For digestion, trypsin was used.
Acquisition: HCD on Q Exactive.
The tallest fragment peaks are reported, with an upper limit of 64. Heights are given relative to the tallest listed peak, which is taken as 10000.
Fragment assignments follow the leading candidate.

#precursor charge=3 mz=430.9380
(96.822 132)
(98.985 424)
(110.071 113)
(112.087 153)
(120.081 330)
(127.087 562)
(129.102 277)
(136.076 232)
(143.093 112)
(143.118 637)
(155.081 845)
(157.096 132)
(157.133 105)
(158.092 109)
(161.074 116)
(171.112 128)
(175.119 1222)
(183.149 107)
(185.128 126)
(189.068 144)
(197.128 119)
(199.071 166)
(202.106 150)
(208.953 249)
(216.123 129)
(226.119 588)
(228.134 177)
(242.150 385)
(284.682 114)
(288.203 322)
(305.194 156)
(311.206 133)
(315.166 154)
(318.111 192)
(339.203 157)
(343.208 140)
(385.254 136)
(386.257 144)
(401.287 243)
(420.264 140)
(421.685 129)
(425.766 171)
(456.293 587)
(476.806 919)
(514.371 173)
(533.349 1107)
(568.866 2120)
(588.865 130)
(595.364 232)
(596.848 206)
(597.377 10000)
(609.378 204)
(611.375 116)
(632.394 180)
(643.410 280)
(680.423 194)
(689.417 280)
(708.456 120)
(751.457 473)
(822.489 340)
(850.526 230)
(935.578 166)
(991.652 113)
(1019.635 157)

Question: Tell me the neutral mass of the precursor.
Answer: It is 1289.792 Da, since (m/z − 1.00728) × 3 gives that value.

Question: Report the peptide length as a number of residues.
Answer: The peptide is 12 residues long.

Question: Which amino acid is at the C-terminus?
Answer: Arginine [R].

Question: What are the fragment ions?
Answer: 175.119: y1, 288.203: y2, 456.293: y4, 420.264: y7 2+, 476.806: y8 2+, 533.349: y9 2+, 568.866: y10 2+, 597.377: y11 2+, 155.081: b2, 226.119: b3, 339.203: b4, 158.092: y1-NH3, 595.364: y5-NH3, 708.456: y6-NH3, 822.489: y7-NH3, 935.578: y8-NH3, 588.865: y11-NH3 2+, 127.087: a2, 311.206: a4, 157.133: internal AL-CO, 185.128: internal AL, 228.134: internal LN, 242.150: internal GAL, 112.087: imm(R-NH3)

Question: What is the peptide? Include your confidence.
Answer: PGALLNIRPALR
Assignment confidence: almost certain, 99%
Other contenders: none

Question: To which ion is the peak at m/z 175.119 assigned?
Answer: The peak at m/z 175.119 belongs to y1, i.e. the last residue (R), charge 1+.

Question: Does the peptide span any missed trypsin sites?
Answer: No.

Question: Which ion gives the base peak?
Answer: Identity of m/z 597.377: y11 2+ - the last 11 residues (GALLNIRPALR), charge 2+.

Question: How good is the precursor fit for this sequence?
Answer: That is an error of -0.8 ppm, since the calculated m/z is 430.9383.